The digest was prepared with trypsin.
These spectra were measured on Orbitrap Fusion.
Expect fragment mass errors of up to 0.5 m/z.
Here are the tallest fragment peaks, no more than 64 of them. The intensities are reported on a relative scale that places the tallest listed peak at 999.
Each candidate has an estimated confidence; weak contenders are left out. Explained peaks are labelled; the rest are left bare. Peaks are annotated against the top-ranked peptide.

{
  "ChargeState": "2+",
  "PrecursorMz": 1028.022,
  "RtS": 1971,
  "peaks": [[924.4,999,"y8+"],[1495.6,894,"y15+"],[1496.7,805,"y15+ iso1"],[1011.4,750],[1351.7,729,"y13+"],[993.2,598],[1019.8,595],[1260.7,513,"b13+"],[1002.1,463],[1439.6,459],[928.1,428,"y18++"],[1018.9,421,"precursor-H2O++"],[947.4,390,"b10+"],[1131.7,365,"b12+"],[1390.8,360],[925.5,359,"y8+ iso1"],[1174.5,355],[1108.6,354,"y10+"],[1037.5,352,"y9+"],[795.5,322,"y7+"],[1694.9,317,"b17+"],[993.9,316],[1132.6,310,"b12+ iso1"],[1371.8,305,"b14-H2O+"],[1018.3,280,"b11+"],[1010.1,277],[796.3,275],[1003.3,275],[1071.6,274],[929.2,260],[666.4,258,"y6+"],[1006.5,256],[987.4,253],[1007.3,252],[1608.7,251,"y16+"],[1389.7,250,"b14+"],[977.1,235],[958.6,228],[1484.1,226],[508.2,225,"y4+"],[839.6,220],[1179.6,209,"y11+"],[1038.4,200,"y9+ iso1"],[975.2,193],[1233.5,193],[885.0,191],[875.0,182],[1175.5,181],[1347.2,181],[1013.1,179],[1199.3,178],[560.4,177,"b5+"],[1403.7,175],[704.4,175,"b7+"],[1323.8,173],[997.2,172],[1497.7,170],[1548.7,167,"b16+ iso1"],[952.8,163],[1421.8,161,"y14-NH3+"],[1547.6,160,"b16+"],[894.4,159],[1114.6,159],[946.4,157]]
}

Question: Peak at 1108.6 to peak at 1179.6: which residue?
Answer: It works out to 71.0, which fits alanine (A) (residue mass 71.0).

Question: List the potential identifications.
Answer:
  TVM(+15.99)VIGSGDAAIEEGTFLTK (very strong, 99%)